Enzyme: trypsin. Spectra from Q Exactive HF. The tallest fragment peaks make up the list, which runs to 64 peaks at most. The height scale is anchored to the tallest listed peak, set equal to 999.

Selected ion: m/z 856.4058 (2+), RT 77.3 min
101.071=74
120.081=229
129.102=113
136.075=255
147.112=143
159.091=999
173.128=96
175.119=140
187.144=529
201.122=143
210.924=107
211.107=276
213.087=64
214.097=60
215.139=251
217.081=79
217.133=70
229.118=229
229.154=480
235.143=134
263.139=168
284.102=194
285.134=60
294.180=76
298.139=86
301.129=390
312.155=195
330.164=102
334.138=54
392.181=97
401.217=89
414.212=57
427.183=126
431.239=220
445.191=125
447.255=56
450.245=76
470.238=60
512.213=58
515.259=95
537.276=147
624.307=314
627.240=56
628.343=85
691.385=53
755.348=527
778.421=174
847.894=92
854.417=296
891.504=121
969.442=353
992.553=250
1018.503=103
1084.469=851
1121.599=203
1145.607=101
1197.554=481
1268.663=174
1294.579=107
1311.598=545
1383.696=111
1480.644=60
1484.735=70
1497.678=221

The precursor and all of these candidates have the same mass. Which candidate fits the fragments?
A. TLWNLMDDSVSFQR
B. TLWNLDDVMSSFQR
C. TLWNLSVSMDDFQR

B, i.e. TLWNLDDVMSSFQR.

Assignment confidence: 0.99
Labelled peaks: imm. Q = 101.07, imm. F = 120.08, imm. W = 159.09, y1 = 175.12, a2 = 187.14, LD-CO internal = 201.12, b2 = 215.14, LD internal = 229.12, WN internal = 301.13, b3 = 401.22, LWN internal = 414.21, y3 = 450.25, b4 = 515.26, y4 = 537.28, y5 = 624.31, b5 = 628.34, y6 = 755.35, precursor-NH3++ = 847.89, y7 = 854.42, y8 = 969.44, y9 = 1084.47, y10 = 1197.55, y11-NH3 = 1294.58, y11 = 1311.60, y12-NH3 = 1480.64, y12 = 1497.68